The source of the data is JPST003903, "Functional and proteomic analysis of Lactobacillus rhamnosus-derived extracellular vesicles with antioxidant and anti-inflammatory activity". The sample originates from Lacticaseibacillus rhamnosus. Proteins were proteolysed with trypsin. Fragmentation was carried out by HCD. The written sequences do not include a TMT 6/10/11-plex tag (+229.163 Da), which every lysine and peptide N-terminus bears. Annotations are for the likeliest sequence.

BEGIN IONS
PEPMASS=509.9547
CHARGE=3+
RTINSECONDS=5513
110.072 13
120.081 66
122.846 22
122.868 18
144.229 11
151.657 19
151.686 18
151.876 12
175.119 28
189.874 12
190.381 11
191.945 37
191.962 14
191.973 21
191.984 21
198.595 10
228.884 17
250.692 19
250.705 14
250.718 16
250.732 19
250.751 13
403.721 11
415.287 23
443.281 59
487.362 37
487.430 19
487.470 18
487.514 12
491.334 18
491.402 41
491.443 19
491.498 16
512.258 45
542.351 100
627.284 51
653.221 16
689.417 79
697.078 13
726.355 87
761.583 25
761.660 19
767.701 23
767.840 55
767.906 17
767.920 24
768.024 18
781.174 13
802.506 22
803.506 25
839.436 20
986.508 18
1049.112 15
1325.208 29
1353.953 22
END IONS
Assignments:
mz,ion
175.119,y1
512.258,y4
627.284,y5
726.355,y6
839.436,y7
986.508,y8
443.281,b2
542.351,b3
689.417,b4
802.506,b5
415.287,a2
110.072,imm H
120.081,imm F
Candidate: NVVFIVDEAHR [almost certain]
Mods: only the fixed ones
Molecular formula: C66[13C]4H111N18[15N]O19
Monoisotopic mass: 1526.8408 Da
Mass error: +1.0 ppm
Intensity explained: 42%
Cleavages seen: 7 of 10
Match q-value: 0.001